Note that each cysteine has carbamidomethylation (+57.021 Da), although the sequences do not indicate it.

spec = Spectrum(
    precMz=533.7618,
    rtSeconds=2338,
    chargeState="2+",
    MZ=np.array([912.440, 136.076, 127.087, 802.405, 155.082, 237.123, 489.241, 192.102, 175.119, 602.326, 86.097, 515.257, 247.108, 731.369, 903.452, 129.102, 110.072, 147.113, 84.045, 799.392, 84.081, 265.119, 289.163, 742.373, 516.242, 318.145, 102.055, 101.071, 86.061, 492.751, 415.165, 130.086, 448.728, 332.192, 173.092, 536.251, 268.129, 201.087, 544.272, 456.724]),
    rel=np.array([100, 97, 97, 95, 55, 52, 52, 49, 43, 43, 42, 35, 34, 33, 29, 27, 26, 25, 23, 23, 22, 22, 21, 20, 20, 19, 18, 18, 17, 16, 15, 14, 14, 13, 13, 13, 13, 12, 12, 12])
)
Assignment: YTAEIAENR
Estimated probability: 99%
Molecular formula: C45H71N13O17 | Mass error: -0.0 ppm | Bonds covered: 7 of 8 | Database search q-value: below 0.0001 | Protein match: Receptor-type tyrosine-protein phosphatase eta (Ptprj, Q64455) | Protein positions: 959-967 | Measured neutral mass: 1065.509 Da
Peak identities: y1 at 175.12, y2 at 289.16, y4 at 489.24, y5 at 602.33, y6 at 731.37, y7 at 802.41, y8 at 903.45, b2 at 265.12, b2-H2O at 247.11, b3-H2O at 318.15, a2 at 237.12, int. TA-H2O at 155.08, int. TA at 173.09, int. AE at 201.09, imm. E-H2O at 84.05, imm. L/I at 86.10, imm. E at 102.06, imm. Y at 136.08

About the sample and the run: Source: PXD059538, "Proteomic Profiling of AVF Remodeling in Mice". The sample comes from Mus musculus. The sample: material: inferior vena cava tissue; time: postoperative day 7. Digestion of the proteins employed trypsin. What were the spectra measured on? Q Exactive HF.